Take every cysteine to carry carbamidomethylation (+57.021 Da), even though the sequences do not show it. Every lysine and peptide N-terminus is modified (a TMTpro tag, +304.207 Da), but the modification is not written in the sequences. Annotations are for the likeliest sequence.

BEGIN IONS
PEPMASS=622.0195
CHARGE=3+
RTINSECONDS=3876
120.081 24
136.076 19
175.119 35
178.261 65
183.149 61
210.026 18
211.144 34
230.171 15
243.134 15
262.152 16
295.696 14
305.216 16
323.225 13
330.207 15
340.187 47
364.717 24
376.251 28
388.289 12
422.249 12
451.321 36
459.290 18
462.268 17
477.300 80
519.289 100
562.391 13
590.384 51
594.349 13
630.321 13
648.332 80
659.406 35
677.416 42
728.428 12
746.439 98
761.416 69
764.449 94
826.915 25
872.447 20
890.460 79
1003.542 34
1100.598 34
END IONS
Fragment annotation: {"175.119": "y1", "262.152": "y2", "462.268": "y4", "519.289": "y5", "648.332": "y6", "761.416": "y7", "890.460": "y8", "1003.542": "y9", "1100.598": "y10", "376.251": "b1", "477.300": "b2", "590.384": "b3", "677.416": "b4", "764.449": "b5", "630.321": "y6-H2O", "872.447": "y8-H2O", "459.290": "b2-H2O", "659.406": "b4-H2O", "746.439": "b5-H2O", "562.391": "a3", "183.149": "internal PL-CO", "211.144": "internal PL", "243.134": "internal LE", "340.187": "internal PLE", "305.216": "tag ion"}
First choice: ATISSPLELEGTVSR
Confidence: 0.99
Competing matches: -
Modifications: only the fixed ones
Chemical formula: C74[13C]7H139N19[15N]2O28
Theoretical neutral mass: 1863.0274 Da
Matched intensity: 78%
Source protein: BLOC-1-related complex subunit 6 (Borcs6, Q9D6W8)
Protein positions: 200-214
Taxon: Mus musculus
Precursor neutral mass: 1863.037 Da
Order not shown by the fragments: T12-V13

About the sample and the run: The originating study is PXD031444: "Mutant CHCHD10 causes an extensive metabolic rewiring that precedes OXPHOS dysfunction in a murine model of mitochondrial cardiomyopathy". Species of origin: Mus musculus. Sample details: material: heart. The digesting enzyme was trypsin. The instrument was Orbitrap Fusion Lumos, and the fragmentation method was HCD.